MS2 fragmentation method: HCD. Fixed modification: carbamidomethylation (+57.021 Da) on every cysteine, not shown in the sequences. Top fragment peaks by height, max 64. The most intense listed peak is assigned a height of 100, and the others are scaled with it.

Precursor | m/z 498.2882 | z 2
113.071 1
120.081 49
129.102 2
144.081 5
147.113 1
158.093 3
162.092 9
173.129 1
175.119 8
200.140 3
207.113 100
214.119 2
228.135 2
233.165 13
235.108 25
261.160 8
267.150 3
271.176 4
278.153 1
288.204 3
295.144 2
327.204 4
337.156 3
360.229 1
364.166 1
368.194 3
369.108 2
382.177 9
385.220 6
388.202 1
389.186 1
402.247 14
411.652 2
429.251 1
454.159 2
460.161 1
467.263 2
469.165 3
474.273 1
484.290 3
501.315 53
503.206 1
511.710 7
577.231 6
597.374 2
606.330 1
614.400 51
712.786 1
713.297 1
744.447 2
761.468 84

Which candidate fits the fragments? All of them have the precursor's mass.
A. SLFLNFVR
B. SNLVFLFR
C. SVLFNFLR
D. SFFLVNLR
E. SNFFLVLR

Chosen: D (SFFLVNLR). Matches (b and y ions) = 1 for A, 1 for B, 2 for C, 8 for D and 2 for E.

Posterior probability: 0.99
Matched peaks:
* 175.119 = y1+
* 288.204 = y2+
* 402.247 = y3+
* 501.315 = y4+
* 614.400 = y5+
* 761.468 = y6+
* 235.108 = b2+
* 382.177 = b3+
* 158.093 = y1-NH3+
* 271.176 = y2-NH3+
* 385.220 = y3-NH3+
* 484.290 = y4-NH3+
* 597.374 = y5-NH3+
* 744.447 = y6-NH3+
* 364.166 = b3-H2O+
* 207.113 = a2+
* 200.140 = NL-CO internal
* 214.119 = VN internal
* 228.135 = NL internal
* 233.165 = FL-CO internal
* 261.160 = FL internal
* 267.150 = FF-CO internal
* 295.144 = FF internal
* 327.204 = LVN internal
* 360.229 = FLV internal
* 474.273 = FLVN internal
* 120.081 = imm(F)